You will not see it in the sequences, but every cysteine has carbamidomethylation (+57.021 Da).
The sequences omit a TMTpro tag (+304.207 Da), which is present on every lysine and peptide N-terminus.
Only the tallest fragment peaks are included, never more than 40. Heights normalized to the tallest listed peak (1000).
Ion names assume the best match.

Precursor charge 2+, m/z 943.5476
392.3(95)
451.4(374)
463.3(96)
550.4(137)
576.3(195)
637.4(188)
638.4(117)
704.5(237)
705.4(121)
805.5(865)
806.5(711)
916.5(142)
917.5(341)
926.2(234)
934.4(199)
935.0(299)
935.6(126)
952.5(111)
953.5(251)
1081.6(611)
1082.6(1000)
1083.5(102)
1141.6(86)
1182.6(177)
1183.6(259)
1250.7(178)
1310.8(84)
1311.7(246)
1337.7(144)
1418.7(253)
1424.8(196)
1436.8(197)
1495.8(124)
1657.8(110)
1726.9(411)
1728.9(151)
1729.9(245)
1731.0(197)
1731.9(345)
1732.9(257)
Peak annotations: 451.4 = y1, 550.4 = y2, 637.4 = y3, 952.5 = y6, 1081.6 = y7, 1182.6 = y8, 1310.8 = y9, 392.3 = b1, 463.3 = b2, 576.3 = b3, 704.5 = b4, 934.4 = b6, 916.5 = b6-H2O, 917.5 = b6-NH3, 1418.7 = b11-NH3, 805.5 = y5 or b5, 705.4 = b4 13C
Sequence: SALQTEFPASVK - 99%
Modifications: only the fixed ones
Precursor mass error: +0.0 ppm
Bonds covered: 9 of 11
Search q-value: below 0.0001
Protein: Alpha-glucosides-binding periplasmic protein AglE (KY5_3136, A0A291Q9P4)
Location: 283-294
Taxon: Streptomyces formicae
Precursor neutral mass: 1885.081 Da

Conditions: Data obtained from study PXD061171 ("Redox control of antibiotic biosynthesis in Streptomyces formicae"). The biological material was derived from Streptomyces formicae. Sample details: material: whole-cell biomass; medium: SFM agar; time: 5 days growth. Digestion enzyme: trypsin. MS/MS on Orbitrap Eclipse, fragmentation by CID. The fragment scans are low resolution (about ±0.5 m/z).